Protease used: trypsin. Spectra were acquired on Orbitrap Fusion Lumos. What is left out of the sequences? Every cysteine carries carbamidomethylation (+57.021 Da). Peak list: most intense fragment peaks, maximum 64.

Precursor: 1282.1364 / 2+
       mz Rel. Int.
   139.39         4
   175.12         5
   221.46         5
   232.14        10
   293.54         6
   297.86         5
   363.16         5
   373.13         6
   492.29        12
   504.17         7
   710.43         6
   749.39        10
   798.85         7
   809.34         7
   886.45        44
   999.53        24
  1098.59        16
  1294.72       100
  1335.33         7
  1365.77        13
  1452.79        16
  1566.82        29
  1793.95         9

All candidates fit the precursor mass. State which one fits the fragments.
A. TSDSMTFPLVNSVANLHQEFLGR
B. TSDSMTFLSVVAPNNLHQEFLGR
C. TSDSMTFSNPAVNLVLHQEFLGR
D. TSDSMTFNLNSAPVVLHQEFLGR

TSDSMTFNLNSAPVVLHQEFLGR, candidate D.

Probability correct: 99%
What each peak is:
175.12,y1
232.14,y2
373.13,b4-18
492.29,y4
504.17,b5-18
749.39,y6
886.45,y7
999.53,y8
1098.59,y9
1294.72,y11
1365.77,y12
1452.79,y13
1566.82,y14
1793.95,y16